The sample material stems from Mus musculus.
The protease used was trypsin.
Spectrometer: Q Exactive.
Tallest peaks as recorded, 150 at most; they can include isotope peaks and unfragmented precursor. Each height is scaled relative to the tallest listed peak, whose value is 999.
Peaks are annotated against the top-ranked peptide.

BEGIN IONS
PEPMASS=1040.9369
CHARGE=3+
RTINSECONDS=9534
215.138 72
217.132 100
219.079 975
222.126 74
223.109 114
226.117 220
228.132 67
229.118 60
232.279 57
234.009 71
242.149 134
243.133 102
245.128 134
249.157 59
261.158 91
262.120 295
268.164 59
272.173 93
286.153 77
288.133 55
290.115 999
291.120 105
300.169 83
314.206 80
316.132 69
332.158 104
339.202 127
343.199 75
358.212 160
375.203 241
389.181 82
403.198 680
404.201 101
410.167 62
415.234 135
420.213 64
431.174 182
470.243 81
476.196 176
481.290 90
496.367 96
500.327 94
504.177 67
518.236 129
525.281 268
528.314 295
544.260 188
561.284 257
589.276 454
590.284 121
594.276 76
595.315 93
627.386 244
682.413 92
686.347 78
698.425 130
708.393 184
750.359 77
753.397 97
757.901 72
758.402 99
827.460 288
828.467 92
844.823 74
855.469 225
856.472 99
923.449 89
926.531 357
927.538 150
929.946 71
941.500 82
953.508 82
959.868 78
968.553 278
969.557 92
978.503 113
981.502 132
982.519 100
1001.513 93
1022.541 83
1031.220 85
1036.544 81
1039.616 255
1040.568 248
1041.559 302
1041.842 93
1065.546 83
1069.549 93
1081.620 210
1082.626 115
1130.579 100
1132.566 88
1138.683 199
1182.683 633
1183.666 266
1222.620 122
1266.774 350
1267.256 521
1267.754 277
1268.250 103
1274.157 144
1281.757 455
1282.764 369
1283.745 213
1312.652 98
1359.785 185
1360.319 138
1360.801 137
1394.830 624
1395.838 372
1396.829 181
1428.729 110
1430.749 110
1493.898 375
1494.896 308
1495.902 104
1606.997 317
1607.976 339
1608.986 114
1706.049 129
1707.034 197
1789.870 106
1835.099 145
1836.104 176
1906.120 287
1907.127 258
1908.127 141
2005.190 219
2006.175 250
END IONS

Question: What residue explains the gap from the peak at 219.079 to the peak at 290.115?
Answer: Gap 71.036: alanine (A), residue mass 71.037.

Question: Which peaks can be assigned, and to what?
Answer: y4 (595.32), y5 +I (708.39), y6 +F (855.47), y7 +I (968.55), y8 +I (1081.62), y9 +T (1182.68), y10 +V (1281.76), y11 +L (1394.83), y12 +V (1493.90), y13 +L (1607.00), y14 +V (1706.05), y15 +E (1835.10), y16 +A (1906.12), y17 +V (2005.19), y22++ (1266.77), y23++ +W (1359.79), b2 +M[Oxidation]A (219.08), b3 +A (290.12), b4 +L (403.20), b5 +W (589.28), y3-NH3 (415.23), b3-CH4SO (226.12), b4-CH4SO (339.20), b5-CH4SO (525.28), a3 (262.12), a4 (375.20), a5 (561.28), int. TI (215.14), int. PF-CO (217.13), int. EV (229.12), int. PF (245.13), int. FL (261.16), int. LW-CO (272.17), int. LW (300.17), int. LVT (314.21), int. PFL (358.21), int. PFLGI (528.31), int. PFLGIV (627.39), b3 isotope (291.12), b4 isotope (404.20), b5 isotope (590.28), y6 isotope (856.47), y7 isotope (969.56), y8 isotope (1082.63), y10 isotope (1282.76), y11 isotope (1395.84), y11 2nd isotope (1396.83), y12 isotope (1494.90), y12 2nd isotope (1495.90), y15 isotope (1836.10), y16 isotope (1907.13), y16 2nd isotope (1908.13)

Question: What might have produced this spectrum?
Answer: M[Oxidation]AALWPFLGIVAEVLVLVTIIFIYEKR (confident, 99%)

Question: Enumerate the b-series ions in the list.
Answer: b2, b3, b4 and b5.